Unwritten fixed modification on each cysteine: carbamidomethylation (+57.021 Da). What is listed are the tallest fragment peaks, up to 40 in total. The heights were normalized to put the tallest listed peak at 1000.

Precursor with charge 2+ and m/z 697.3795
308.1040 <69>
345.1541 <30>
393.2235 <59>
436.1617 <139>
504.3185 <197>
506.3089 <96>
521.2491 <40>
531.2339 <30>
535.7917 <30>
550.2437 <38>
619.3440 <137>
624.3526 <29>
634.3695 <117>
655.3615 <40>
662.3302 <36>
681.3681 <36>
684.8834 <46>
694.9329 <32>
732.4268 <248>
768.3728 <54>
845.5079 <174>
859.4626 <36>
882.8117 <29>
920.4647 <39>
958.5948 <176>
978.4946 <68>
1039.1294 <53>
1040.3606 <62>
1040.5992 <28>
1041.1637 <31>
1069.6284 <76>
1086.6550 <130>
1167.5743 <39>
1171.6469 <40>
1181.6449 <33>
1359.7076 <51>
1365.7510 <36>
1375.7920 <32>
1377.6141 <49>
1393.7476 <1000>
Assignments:
m/z 504.3185: y4
m/z 619.3440: y5 +D
m/z 732.4268: y6 +L
m/z 845.5079: y7 +I
m/z 958.5948: y8 +L
m/z 1086.6550: y9 +Q
m/z 308.1040: b2 +FC
m/z 436.1617: b3 +Q
m/z 662.3302: b5 +LI
m/z 1069.6284: y9-NH3
m/z 531.2339: b4-H2O
m/z 1393.7476: p
Matches: {"FCQLILDPIFK": "99%"}
Mods: only the fixed ones | Chemical formula: C67H104N14O16S | Theoretical neutral mass: 1392.7475 Da | Mass error: -2.2 ppm | Backbone bonds with an ion: 6 of 10 | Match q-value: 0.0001 | Termini: one end was not made by the enzyme | Order taken from the database: F1-C2, P8-K11

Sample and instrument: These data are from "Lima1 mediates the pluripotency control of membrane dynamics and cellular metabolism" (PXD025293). The biological material was derived from Mus musculus. Sample conditions: treatment: proximity-dependent biotinylation of Lima1 interactors; extract: anti-biotin antibody enrichment of biotinylated peptides. Proteins were cut into peptides with trypsin. Acquired on timsTOF Pro. Fragments with a clear isotope pattern were recalculated as singly charged ions.